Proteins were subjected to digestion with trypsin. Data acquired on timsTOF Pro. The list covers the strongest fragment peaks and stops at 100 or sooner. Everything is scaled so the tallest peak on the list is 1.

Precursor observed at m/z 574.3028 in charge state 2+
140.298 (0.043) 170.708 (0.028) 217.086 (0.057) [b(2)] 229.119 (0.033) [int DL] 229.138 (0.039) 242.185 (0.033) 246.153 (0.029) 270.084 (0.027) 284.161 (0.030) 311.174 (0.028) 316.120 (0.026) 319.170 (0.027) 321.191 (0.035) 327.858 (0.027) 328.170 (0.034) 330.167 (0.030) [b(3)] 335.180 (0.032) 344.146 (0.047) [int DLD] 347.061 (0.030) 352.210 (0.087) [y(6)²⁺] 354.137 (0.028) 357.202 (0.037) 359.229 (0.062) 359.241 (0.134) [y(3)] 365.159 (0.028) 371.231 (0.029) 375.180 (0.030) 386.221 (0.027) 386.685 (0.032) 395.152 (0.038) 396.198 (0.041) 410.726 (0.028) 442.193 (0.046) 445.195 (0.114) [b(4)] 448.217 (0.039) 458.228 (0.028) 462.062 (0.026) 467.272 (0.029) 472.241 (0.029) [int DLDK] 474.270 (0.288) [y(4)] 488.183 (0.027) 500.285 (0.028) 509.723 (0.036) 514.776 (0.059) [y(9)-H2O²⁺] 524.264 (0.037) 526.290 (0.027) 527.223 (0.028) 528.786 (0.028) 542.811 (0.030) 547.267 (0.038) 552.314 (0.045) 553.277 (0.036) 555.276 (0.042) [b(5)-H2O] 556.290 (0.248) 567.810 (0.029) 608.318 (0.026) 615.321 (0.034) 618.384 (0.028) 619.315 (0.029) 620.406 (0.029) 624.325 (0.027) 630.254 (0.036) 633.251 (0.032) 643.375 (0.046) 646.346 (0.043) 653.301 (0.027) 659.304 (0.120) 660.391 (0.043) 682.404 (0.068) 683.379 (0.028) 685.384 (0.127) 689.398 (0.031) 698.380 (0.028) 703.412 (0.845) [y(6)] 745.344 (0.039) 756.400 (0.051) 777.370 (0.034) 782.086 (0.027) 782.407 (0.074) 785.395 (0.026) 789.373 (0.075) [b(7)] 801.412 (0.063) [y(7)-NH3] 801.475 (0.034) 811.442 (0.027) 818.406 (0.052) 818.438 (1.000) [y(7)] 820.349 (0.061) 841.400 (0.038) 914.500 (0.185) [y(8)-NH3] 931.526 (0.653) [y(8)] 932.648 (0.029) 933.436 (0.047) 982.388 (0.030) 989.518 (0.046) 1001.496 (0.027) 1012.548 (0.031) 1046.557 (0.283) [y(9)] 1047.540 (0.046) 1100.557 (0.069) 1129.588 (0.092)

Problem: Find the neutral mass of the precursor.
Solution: Take the m/z, subtract 1.00728, multiply what remains by 2, and you get 1146.591 Da.

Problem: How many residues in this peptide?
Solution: The peptide is 10 residues long.

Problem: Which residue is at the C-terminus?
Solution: Arginine, R.

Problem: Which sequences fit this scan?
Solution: {"TDLDKTDLAR": "near certain, 99%"}

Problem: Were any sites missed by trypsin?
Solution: Yes, 1: after K5.

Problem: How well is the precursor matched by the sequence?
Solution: The calculated value is m/z 574.3013, and the resulting error is +2.6 ppm.

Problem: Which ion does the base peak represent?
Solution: m/z 818.438 = y(7); the last 7 residues (DKTDLAR), charge 1+.